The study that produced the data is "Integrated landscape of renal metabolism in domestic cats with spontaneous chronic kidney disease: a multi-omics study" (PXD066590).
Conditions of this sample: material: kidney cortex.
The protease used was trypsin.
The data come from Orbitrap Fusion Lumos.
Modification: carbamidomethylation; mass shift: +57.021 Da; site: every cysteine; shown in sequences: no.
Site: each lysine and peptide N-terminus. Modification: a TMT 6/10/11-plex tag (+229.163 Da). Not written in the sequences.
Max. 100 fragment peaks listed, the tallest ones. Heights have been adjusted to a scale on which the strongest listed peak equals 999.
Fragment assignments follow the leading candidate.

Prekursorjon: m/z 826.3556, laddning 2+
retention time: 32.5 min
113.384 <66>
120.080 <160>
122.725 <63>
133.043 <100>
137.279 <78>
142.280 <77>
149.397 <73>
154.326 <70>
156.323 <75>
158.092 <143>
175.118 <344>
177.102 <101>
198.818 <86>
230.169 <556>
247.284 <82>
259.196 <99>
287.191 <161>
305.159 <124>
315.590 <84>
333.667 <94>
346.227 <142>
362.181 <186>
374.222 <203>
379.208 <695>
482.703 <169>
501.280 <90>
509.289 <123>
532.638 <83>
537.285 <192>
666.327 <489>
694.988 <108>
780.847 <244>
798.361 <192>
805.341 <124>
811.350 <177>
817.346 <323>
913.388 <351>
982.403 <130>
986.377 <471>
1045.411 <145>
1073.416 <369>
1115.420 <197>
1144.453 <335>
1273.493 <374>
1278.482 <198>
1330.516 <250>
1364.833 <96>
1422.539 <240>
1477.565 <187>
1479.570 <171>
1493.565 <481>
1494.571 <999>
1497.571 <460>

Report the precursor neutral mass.
First m/z − 1.00728, then × 2: 1650.697 Da.

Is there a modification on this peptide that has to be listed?
No reportable modification.

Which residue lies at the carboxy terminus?
The residue is arginine (R).

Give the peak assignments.
y1 +R at 175.118; y3 +GF at 379.208; y8 at 986.377; y9 +E at 1115.420; y10 +Y at 1278.482; b1 +G at 287.191; b2 +S at 374.222; b3 +Y at 537.285; b4 +E at 666.327; b6 +CS at 913.388; b7 +C at 1073.416; b8 +A at 1144.453; b9 +E at 1273.493; b10 +G at 1330.516; y1-NH3 at 158.092; y2-NH3 at 305.159; y3-NH3 at 362.181; a1 at 259.196; a2 at 346.227; a3 at 509.289; p-H2O++ at 817.346; Imm-F at 120.080; Imm-C(cam) at 133.043; whole tag at 230.169

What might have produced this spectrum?
GSYECSCAEGFR (confidence 99%)

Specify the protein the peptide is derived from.
EGF-like domain-containing protein (LRP2, A0ABI8A380), residues 4024 to 4035.

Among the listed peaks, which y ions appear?
y1, y3, y8, y9 and y10.

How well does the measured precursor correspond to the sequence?
A theoretical m/z of 826.3557 puts the error at -0.2 ppm.

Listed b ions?
b1, b2, b3, b4, b6, b7, b8, b9 and b10.